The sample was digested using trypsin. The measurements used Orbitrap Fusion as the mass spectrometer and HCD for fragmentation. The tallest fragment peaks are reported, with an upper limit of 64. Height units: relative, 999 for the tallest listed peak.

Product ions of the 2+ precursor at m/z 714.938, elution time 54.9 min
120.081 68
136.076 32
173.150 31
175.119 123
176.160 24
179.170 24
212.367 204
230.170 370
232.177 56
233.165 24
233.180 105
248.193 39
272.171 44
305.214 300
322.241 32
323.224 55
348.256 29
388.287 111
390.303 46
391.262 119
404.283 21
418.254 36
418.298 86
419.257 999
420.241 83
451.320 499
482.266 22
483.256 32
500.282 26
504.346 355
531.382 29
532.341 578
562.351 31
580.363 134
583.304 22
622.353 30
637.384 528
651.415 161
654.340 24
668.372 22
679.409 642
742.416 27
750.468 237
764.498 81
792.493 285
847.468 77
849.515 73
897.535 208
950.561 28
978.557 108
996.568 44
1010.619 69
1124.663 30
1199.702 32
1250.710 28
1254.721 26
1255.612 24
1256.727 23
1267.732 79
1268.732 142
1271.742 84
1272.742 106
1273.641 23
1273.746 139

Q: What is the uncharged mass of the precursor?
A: 1427.861 Da; that is (m/z − 1.00728) times 2.

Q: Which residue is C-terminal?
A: Lysine, K.

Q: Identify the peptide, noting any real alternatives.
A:
  [+304.2071]-NIFLGEK[+304.2071]	high

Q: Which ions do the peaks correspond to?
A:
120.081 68 imm F
136.076 32 unassigned
173.150 31 unassigned
175.119 123 unassigned
176.160 24 unassigned
179.170 24 unassigned
212.367 204 unassigned
230.170 370 unassigned
232.177 56 unassigned
233.165 24 unassigned
233.180 105 unassigned
248.193 39 unassigned
272.171 44 unassigned
305.214 300 tag ion
322.241 32 unassigned
323.224 55 unassigned
348.256 29 unassigned
388.287 111 unassigned
390.303 46 unassigned
391.262 119 a1
404.283 21 unassigned
418.254 36 unassigned
418.298 86 unassigned
419.257 999 b1
420.241 83 unassigned
451.320 499 y1
482.266 22 unassigned
483.256 32 unassigned
500.282 26 unassigned
504.346 355 a2
531.382 29 unassigned
532.341 578 b2
562.351 31 y2-H2O
580.363 134 y2
583.304 22 unassigned
622.353 30 unassigned
637.384 528 y3
651.415 161 a3
654.340 24 unassigned
668.372 22 unassigned
679.409 642 b3
742.416 27 unassigned
750.468 237 y4
764.498 81 a4
792.493 285 b4
847.468 77 unassigned
849.515 73 b5
897.535 208 y5
950.561 28 a6
978.557 108 b6
996.568 44 unassigned
1010.619 69 y6
1124.663 30 unassigned
1199.702 32 unassigned
1250.710 28 unassigned
1254.721 26 unassigned
1255.612 24 unassigned
1256.727 23 unassigned
1267.732 79 unassigned
1268.732 142 unassigned
1271.742 84 unassigned
1272.742 106 unassigned
1273.641 23 unassigned
1273.746 139 unassigned

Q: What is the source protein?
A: E3 ubiquitin-protein ligase pellino homolog (Peli2, A0A8I5YCN0), residues 228 to 234 (shared; other genes: 2).